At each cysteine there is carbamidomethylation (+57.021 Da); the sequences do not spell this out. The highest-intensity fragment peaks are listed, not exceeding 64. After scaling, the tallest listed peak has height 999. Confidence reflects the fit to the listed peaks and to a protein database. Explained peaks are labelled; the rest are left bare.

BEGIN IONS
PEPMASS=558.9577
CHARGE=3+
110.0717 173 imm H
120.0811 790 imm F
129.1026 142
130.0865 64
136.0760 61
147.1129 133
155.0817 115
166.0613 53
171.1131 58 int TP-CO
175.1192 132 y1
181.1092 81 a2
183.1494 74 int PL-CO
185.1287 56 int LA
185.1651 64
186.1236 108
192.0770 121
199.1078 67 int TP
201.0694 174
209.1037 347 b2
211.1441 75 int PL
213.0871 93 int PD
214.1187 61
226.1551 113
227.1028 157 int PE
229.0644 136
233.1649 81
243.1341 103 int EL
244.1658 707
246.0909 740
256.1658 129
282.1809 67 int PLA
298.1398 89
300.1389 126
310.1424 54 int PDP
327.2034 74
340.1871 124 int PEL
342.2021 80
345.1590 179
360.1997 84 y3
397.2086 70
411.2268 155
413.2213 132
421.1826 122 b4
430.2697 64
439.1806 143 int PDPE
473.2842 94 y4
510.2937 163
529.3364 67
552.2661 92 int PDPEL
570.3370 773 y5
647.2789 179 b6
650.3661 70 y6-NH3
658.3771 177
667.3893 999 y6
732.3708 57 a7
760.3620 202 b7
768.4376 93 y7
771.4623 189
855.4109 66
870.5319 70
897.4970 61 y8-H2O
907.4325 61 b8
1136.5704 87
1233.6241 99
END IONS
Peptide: AHPDPELFTPPLANR [0.99]
Modifications: none
Formula: C76H115N21O22
Error: -0.8 ppm
Neutral mass: 1673.851 Da
Order taken from the database: A1-H2, P3-D4, P5-E6, A13-N14

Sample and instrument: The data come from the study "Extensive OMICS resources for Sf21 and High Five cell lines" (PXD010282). Species in the dataset: Spodoptera frugiperda and Trichoplusia ni. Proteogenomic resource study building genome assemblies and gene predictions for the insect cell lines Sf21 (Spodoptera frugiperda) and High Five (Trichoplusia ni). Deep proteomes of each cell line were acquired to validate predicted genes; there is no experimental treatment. The sample: strain: Sf21; material: cells; extract: tryptic peptides, high pH reversed-phase prefractionated; method: MaxQuant Andromeda peak list, HCD FTMS. Enzyme used for proteolysis: trypsin. These are deconvoluted peaks, so an ion of higher charge, the precursor included, can appear at its 1+ m/z.